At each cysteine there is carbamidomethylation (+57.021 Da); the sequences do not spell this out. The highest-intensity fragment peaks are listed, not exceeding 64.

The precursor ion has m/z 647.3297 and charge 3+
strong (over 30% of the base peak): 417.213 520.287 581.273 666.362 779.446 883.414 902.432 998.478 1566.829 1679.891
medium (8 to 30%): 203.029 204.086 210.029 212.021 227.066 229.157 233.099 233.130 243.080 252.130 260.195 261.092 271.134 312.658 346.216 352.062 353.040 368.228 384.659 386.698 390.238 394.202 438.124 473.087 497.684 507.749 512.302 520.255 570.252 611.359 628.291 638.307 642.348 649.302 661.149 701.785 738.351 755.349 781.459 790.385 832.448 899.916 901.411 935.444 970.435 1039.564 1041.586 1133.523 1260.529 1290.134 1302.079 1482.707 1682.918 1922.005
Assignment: EMLDRQQPYIGAFMLK [0.90]
PTMs: none
Elemental formula: C87H138N22O24S2
Calculated monoisotopic mass: 1938.9696 Da
Explained intensity: 39%
Cleavages seen: 7 of 15
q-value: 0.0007
From protein: Lon protease homolog, mitochondrial (PIM1, P36775)
Location: 213-228
Residues the ladder does not order: E1-M2, D4-Q7, G11-M14, L15-K16
Explained peaks:
a2+	233.099
b2-H2O+	243.080
y2+	260.195
b2+	261.092
y9++	520.287
b9++	581.273
y6+	666.362
b6-H2O+	755.349
y7+	779.446
b7-H2O+	883.414
b7+	901.411
b8+	998.478
y9+	1039.564
y13+	1566.829
y14+	1679.891

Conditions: Source organism: Saccharomyces cerevisiae. Recorded for this sample: material: mitochondria. Peptides were produced with trypsin as the protease. Spectrometer: impact II. Fragment peaks have been charge-reduced to 1+ wherever their charge could be determined.